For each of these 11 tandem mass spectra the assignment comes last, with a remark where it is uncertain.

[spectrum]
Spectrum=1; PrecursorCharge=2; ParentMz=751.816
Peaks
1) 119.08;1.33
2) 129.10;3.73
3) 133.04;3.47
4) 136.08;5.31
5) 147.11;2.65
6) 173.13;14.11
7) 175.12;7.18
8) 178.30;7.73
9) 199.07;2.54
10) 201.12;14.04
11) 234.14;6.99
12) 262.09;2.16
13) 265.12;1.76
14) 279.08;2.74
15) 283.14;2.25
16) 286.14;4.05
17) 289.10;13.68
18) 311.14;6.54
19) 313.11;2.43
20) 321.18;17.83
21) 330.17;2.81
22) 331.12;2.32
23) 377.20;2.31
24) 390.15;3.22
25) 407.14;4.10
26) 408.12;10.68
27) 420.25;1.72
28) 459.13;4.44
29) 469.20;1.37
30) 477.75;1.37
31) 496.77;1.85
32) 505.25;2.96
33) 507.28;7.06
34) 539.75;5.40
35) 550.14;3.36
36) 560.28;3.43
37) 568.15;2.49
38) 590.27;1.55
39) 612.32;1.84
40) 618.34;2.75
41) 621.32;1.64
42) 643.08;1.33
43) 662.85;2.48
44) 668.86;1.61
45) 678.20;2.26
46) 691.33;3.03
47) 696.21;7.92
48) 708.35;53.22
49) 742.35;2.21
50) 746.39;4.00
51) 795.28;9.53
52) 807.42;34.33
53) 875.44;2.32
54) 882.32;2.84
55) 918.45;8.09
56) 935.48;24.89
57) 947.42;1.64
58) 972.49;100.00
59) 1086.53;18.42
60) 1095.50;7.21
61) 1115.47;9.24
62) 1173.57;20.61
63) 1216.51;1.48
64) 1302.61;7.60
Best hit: C(+39.99)YTC(+57.02)QVSNSVSSK (confidence 70%)
Annotated peaks: 708.35 (y7) | 807.42 (y8) | 935.48 (y9) | 321.18 (y3) | 289.10 (internal-C(+57.02)Q) | 408.12 (b3) | 795.28 (b6) | 918.45 (y9-NH3) | 696.21 (b5) | 1095.50 (y10) | 507.28 (y5) | 234.14 (y2) | 539.75 (y10-NH3++) | 136.08 (Y immonium) | 129.10 (y1-H2O) | 133.04 (C(cam) immonium) | 550.14 (b4-H2O) | 390.15 (internal-TC(+57.02)Q) | 691.33 (y7-NH3) | 882.32 (b7) | 279.08 (a2) | 147.11 (y1) | 568.15 (b4) | 678.20 (b5-H2O) | 262.09 (internal-TC(+57.02)) | 265.12 (internal-YT) | 420.25 (y4) | 621.32 (y6) | 590.27 (y11-NH3++)

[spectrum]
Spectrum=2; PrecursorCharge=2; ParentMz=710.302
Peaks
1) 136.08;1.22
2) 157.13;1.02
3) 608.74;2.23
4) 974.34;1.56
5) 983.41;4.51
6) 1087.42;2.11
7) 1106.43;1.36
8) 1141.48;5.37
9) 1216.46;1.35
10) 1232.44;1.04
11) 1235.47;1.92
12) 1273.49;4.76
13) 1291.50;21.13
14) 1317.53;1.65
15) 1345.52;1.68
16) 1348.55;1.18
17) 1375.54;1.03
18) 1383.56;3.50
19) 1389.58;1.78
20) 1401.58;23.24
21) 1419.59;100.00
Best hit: ALEESNYELEGK and a calcium ion in place of two protons (+37.947 Da), position not fixed by the fragments (confidence 40%)
Annotated peaks: 1419.59 (parent) | 1273.49 (b11) | 1087.42 (b9) | 1235.47 (y10) | 974.34 (b8) | 1106.43 (y9) | 1216.46 (b10) | 136.08 (Y immonium) | 1348.55 (y11) | 157.13 (a2)

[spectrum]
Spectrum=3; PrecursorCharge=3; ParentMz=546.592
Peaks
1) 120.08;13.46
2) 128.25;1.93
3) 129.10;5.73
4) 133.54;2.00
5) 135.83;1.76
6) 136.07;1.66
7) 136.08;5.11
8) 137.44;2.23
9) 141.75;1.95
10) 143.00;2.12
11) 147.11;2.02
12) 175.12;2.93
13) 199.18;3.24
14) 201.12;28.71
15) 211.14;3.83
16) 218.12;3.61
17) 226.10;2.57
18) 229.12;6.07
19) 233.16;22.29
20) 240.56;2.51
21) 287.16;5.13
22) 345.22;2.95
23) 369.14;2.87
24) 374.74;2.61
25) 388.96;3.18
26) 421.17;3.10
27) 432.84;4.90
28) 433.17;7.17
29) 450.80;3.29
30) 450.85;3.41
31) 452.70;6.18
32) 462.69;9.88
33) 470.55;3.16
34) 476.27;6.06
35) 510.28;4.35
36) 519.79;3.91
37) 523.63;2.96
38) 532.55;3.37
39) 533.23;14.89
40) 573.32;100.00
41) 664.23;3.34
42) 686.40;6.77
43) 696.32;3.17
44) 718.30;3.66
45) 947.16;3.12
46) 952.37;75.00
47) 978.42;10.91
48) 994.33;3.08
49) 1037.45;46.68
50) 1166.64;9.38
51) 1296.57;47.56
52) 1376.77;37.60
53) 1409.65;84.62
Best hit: DLISNNEQLPMLGR and a calcium ion in place of two protons (+37.947 Da), position not fixed by the fragments (confidence 90%)
Annotated peaks: 573.32 (y5) | 1409.65 (y12) | 952.37 (b8) | 1296.57 (y11) | 201.12 (a2) | 686.40 (y6) | 229.12 (b2) | 476.27 (y4) | 287.16 (y5++) | 211.14 (internal-LP) | 696.32 (y12-H2O++) | 470.55 (y12+++) | 345.22 (y3) | 175.12 (y1)

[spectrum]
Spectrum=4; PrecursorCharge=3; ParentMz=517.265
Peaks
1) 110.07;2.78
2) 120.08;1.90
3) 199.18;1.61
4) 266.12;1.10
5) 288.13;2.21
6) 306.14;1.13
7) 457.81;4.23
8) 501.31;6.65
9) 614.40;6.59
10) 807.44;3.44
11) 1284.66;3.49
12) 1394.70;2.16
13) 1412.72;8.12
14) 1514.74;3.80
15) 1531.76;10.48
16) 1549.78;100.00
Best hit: unassigned

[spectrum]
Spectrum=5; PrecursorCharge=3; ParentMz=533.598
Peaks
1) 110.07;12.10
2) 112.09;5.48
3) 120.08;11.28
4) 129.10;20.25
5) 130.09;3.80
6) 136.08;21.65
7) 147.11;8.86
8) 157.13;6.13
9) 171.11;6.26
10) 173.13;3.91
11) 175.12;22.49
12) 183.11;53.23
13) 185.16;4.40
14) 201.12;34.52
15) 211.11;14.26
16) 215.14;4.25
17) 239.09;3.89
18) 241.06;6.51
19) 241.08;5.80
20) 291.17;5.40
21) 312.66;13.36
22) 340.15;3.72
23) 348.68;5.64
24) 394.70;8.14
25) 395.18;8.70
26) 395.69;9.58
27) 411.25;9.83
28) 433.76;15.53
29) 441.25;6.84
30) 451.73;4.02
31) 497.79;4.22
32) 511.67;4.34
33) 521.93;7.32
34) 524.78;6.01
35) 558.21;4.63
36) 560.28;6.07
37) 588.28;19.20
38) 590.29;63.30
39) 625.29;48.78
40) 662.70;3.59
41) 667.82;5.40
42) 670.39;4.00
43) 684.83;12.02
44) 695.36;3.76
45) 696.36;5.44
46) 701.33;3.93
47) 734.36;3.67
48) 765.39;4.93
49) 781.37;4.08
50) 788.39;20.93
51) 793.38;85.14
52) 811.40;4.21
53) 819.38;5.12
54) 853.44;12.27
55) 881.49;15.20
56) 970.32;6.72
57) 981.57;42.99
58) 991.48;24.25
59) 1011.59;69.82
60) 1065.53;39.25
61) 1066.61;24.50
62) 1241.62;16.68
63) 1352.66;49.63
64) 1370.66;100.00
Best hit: EVEERPAPTPW(+15.99)GSK (confidence 40%)
Annotated peaks: 1370.66 (y12) | 793.38 (b7-H2O) | 590.29 (y5) | 1352.66 (y12-H2O) | 625.29 (b5-H2O) | 201.12 (a2) | 991.48 (b9-H2O) | 788.39 (y7) | 129.10 (y1-H2O) | 1241.62 (y11) | 211.11 (b2-H2O) | 147.11 (y1) | 394.70 (y7++) | 112.09 (R-NH3 immonium) | 291.17 (y3) | 811.40 (b7) | 130.09 (y1-NH3) | 340.15 (b3-H2O)

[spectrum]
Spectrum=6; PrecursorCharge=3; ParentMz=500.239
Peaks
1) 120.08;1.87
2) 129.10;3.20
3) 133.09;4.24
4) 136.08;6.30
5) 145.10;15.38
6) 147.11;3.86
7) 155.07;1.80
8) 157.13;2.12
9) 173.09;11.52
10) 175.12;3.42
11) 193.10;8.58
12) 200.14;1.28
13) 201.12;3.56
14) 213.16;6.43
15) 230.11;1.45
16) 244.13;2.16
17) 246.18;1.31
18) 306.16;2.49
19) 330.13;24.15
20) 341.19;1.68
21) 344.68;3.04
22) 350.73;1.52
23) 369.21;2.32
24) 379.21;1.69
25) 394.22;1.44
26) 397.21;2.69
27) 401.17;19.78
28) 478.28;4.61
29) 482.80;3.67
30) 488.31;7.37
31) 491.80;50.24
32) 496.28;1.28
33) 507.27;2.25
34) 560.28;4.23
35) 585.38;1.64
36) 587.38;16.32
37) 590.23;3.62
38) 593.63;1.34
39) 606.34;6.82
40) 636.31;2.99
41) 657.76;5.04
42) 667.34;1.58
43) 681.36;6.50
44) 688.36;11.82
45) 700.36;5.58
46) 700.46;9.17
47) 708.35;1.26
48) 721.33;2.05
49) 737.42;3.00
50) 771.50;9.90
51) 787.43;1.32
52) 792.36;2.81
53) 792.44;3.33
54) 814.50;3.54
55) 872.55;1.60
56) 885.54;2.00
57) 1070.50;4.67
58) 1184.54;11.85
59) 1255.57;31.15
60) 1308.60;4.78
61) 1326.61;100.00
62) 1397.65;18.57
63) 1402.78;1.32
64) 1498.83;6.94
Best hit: unidentified

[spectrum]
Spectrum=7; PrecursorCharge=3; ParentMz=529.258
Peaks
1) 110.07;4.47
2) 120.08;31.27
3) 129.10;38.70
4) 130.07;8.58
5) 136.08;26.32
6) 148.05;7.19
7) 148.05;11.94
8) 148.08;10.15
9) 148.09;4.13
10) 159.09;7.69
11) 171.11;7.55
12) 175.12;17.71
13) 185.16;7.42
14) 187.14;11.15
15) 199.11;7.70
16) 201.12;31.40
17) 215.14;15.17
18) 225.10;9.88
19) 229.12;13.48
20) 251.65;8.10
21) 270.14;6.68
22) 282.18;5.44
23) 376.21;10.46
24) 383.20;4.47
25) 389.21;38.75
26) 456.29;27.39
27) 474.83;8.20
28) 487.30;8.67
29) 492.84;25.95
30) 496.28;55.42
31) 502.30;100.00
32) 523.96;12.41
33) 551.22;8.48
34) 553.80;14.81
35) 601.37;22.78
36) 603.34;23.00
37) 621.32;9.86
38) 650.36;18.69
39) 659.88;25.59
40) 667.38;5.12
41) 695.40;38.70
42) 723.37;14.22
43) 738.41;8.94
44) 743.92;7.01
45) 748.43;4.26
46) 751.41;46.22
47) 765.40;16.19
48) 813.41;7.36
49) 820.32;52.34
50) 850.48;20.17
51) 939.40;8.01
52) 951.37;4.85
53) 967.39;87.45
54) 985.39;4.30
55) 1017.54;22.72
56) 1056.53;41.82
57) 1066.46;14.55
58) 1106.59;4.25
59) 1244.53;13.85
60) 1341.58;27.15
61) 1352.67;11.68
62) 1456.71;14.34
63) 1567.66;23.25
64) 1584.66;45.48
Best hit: ESQSHPGDFVLS(+27.99)VR (confidence 90%)
Annotated peaks: 502.30 (y4) | 967.39 (b9-H2O) | 820.32 (b8-H2O) | 389.21 (y3) | 120.08 (F immonium) | 601.37 (y5) | 1017.54 (y9) | 175.12 (y1) | 1066.46 (b10-H2O) | 1456.71 (y13) | 1352.67 (y12-NH3) | 621.32 (y11++) | 551.22 (b5-H2O) | 251.65 (y4++) | 110.07 (H immonium) | 985.39 (b9) | 748.43 (y6)

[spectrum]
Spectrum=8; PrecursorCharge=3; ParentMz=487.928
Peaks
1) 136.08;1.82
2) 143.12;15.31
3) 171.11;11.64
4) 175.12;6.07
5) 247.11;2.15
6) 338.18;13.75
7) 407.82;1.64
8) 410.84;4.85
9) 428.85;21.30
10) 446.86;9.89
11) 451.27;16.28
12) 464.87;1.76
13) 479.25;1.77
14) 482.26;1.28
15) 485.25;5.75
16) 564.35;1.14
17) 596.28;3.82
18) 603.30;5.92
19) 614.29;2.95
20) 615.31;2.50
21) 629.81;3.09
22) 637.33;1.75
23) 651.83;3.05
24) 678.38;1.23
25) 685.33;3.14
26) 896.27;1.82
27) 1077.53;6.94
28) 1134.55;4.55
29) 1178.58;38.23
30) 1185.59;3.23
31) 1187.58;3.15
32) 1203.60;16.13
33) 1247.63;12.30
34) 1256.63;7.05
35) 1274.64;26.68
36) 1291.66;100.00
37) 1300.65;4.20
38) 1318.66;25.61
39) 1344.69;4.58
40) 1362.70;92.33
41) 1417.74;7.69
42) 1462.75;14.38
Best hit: not identified

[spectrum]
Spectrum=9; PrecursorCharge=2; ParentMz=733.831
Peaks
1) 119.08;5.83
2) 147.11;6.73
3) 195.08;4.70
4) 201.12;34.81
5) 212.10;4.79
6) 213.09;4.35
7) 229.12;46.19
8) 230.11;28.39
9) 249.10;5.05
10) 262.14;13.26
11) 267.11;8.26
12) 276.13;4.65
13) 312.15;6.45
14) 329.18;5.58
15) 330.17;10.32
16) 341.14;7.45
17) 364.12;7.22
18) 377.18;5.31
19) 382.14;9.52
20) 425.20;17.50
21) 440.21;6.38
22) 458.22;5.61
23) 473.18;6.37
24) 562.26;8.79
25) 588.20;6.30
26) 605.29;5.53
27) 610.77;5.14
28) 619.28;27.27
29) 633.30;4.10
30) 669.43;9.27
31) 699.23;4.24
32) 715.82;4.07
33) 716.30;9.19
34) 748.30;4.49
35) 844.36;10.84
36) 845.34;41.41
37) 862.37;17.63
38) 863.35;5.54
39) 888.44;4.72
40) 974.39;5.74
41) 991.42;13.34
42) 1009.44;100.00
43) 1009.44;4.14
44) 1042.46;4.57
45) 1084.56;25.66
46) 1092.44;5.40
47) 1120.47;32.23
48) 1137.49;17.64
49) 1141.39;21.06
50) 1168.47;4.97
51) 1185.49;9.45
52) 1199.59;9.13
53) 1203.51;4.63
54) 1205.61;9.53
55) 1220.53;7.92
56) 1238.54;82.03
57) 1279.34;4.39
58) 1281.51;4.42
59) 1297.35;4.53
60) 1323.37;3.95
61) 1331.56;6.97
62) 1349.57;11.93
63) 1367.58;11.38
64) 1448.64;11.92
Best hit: VETQFQN(+0.98)GHYDK (confidence 95%)
Annotated peaks: 1009.44 (y8) | 1238.54 (y10) | 229.12 (b2) | 845.34 (y7-NH3) | 201.12 (a2) | 1120.47 (y9-NH3) | 230.11 (internal-TQ) | 619.28 (y5) | 1137.49 (y9) | 862.37 (y7) | 425.20 (y3) | 991.42 (y8-H2O) | 262.14 (y2) | 1349.57 (y11-H2O) | 1367.58 (y11) | 844.36 (y7-H2O) | 330.17 (b3) | 716.30 (y6-H2O) | 562.26 (y4) | 1220.53 (y10-H2O) | 147.11 (y1) | 312.15 (b3-H2O) | 440.21 (b4-H2O) | 473.18 (internal-N(+0.98)GHY) | 458.22 (b4) | 605.29 (b5) | 377.18 (internal-TQF) | 610.77 (y10-H2O++) | 212.10 (internal-TQ-H2O) | 276.13 (internal-QF) | 1042.46 (b9)

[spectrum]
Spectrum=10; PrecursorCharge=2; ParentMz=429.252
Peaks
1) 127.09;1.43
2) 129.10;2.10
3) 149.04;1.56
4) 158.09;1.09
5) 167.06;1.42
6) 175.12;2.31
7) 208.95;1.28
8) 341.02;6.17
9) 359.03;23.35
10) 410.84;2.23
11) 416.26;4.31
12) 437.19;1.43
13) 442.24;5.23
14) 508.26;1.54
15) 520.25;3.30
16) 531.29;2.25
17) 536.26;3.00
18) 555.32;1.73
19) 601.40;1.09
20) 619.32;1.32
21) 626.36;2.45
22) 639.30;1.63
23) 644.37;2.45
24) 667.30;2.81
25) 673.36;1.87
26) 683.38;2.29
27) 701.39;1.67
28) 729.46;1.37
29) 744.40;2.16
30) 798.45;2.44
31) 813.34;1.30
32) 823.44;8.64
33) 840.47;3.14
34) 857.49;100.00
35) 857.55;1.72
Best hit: (+57.02)-RLDLAGR (confidence 25%) or (+57.02)-RLDIAGR (confidence 10%)
I/L variants: identical fragment masses.
Annotated peaks (best match): 857.49 (parent) | 442.24 (b3) | 416.26 (y4) | 626.36 (b5) | 644.37 (y6) | 175.12 (y1) | 683.38 (b6) | 531.29 (y5) | 555.32 (b4) | 158.09 (y1-NH3)

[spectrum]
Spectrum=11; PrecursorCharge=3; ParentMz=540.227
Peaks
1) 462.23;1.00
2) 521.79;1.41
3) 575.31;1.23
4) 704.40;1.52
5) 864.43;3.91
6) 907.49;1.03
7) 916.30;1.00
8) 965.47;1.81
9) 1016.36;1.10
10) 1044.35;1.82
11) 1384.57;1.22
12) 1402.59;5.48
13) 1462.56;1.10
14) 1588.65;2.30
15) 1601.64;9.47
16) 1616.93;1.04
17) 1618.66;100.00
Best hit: SEQEFQEQLESAR with a calcium ion in place of two protons (+37.947 Da); the site is not settled (confidence 40%)
Annotated peaks: 1618.66 (parent) | 1402.59 (y11) | 1044.35 (b8) | 575.31 (y5) | 1384.57 (y11-H2O) | 1016.36 (a8) | 462.23 (y4) | 916.30 (b7)

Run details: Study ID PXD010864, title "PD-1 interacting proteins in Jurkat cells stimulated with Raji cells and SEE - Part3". The origin of the sample is Homo sapiens. For digestion, trypsin was used. For these measurements the instrument was Orbitrap Fusion Lumos. Peaks come from MaxQuant's processed lists, in which most multiply charged fragments are given as 1+.